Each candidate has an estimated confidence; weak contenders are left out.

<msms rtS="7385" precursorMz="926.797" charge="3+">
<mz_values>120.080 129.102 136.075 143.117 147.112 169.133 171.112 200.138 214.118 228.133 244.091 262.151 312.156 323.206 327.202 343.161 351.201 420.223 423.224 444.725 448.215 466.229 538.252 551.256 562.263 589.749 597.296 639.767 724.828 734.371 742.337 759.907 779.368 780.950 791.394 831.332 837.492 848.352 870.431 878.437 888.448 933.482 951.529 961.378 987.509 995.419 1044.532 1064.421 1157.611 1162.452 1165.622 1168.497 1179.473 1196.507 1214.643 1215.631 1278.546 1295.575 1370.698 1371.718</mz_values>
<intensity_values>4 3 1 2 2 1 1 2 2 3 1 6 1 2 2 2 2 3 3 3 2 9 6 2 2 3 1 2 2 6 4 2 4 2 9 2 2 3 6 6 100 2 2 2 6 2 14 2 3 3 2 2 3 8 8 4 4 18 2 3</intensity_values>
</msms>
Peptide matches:
1. VNENNYNFSNVLGVGIGVPGPVDFEK, probability 0.99
Mods: none; Calculated monoisotopic mass: 2777.3661 Da; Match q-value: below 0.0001; Order not shown by the fragments: V1-N2, N4-N7, S9-N10, L12-V14, P21-V22, F24-E25
Interpreted peaks: 120.080 Imm-F, 129.102 y1-H2O, 136.075 Imm-Y, 143.117 LG-CO internal, 147.112 y1, 171.112 LG internal, 214.118 b2, 228.133 GIG internal, 244.091 NE internal, 312.156 PVD internal, 327.202 NVL internal, 343.161 b3, 351.201 VPGP internal, 423.224 y3, 444.725 y8++, 448.215 FSNV internal, 466.229 PGPVD internal, 538.252 y4, 734.371 y6, 791.394 y7, 831.332 b7-NH3, 848.352 b7, 870.431 y8-H2O, 888.448 y8, 987.509 y9, 995.419 b8, 1044.532 y10, 1157.611 y11, 1168.497 a10, 1179.473 b10-NH3, 1196.507 b10, 1214.643 y12, 1278.546 b11-NH3, 1295.575 b11

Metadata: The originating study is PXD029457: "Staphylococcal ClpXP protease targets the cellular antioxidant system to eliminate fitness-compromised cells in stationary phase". This one is from Staphylococcus aureus. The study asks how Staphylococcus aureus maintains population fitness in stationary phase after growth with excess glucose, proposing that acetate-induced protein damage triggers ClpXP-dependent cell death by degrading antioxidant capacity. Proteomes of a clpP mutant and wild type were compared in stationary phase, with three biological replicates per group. Digestion protease: trypsin. Mass spectrometer: Orbitrap Fusion Lumos.